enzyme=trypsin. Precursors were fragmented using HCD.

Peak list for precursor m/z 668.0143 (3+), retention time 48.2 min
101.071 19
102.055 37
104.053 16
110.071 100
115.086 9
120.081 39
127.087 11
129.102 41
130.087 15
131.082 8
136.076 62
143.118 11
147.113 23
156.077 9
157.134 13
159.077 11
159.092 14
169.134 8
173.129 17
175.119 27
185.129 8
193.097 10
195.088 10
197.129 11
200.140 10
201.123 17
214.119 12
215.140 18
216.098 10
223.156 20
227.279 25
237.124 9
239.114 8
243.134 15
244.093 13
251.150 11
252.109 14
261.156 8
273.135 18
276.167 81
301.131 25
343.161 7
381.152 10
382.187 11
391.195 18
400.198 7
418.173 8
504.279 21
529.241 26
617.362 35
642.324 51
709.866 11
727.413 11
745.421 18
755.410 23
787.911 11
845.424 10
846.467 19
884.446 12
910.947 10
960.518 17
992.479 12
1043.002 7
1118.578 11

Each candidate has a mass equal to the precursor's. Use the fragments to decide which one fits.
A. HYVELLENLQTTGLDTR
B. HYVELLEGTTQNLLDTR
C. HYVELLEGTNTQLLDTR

Answer: C
Counting the matched b and y ions gives 11 for A, 13 for B and 15 for C.

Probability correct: 0.99
Annotation: 101.07 immonium Q | 102.06 immonium E | 110.07 immonium H | 131.08 int(GT-28) | 136.08 immonium Y | 159.08 int(GT) | 175.12 y1 | 215.14 int(EL-28) | 216.10 int(TN) | 243.13 int(EL) | 273.14 a2 | 276.17 y2 | 301.13 b2 | 382.19 b3-18 | 391.20 y3 | 400.20 b3 | 504.28 y4 | 529.24 b4 | 617.36 y5 | 642.32 b5 | 727.41 y6-18 | 745.42 y6 | 755.41 b6 | 846.47 y7 | 884.45 b7 | 960.52 y8 | 1118.58 y10